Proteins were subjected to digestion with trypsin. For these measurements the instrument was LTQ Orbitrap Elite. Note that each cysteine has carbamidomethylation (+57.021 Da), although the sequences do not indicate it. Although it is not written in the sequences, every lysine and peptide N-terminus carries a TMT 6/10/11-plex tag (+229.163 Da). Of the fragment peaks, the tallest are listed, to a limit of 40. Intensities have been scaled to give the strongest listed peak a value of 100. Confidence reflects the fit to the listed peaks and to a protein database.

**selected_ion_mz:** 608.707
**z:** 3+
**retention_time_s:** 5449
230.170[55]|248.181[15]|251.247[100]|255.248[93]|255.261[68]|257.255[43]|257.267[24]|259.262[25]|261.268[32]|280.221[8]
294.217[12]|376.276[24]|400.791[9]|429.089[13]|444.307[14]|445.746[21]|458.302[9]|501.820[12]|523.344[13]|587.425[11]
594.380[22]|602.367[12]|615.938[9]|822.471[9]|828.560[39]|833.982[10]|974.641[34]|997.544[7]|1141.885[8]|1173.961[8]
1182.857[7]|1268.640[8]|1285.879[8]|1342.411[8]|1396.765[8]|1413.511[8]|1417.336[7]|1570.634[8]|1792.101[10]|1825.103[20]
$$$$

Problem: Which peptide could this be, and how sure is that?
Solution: KIQSSPMAFK
Certainty: very strong, 99%

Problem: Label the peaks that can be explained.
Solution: 230.170 = whole tag | 294.217 = b1^2 | 376.276 = y1 | 458.302 = b4^2 | 501.820 = b5^2 | 523.344 = y2 | 587.425 = b1 | 594.380 = y3 | 822.471 = y5 | 828.560 = b3

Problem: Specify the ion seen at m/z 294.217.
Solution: m/z 294.217 corresponds to b1^2, i.e. the first residue (K), charge 2+.